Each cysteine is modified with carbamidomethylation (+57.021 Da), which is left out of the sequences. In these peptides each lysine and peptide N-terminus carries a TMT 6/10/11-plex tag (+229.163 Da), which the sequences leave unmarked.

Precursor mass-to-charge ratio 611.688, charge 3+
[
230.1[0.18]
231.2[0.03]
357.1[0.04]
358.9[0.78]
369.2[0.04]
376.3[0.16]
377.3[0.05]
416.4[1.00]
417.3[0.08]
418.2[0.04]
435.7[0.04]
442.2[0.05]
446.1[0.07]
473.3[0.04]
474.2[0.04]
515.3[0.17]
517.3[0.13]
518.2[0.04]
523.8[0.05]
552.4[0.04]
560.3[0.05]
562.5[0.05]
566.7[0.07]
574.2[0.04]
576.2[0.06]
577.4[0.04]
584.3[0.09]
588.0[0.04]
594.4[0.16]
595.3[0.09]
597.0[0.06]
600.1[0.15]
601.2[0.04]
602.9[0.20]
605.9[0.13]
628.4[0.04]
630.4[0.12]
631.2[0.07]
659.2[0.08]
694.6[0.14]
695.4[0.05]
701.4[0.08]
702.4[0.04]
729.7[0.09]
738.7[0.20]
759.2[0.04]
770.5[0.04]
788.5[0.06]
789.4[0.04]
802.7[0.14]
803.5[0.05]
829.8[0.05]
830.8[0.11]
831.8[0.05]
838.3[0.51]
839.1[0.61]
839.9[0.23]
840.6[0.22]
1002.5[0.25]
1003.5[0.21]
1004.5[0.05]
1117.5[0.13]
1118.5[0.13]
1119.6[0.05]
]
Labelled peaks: y1 +K 376.3; y4²⁺ +AIR 358.9; y5²⁺ +D 416.4; y10²⁺ 659.2; y11²⁺ +A 694.6; y12²⁺ +E 759.2; b2 +SE 446.1; b3 +A 517.3; b4 +I 630.4; b5 +A 701.4; b6 +S 788.5; b8 +VD 1002.5; b9 +D 1117.5; b12²⁺ +AIR 729.7; y2-NH3 515.3; b6-H2O 770.5; prec-H2O³⁺ 605.9; y1 isotope 377.3; b3 isotope 518.2; b5 isotope 702.4; b6 isotope 789.4
Interpretation: SEAIASVDDAIRK
Chance of being right: 99%
PTMs: only the fixed ones | Intensity explained: 44% | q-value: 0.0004 | Protein: Epidermal growth factor receptor kinase substrate 8-like protein 2 (Eps8l2, Q99K30) | Location: 65-77 | Species: Mus musculus

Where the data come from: Source species: Mus musculus. The digestion used trypsin. Instrument used: Orbitrap Fusion Lumos. Fragmentation used: CID. The fragment scans are low resolution (about ±0.5 m/z).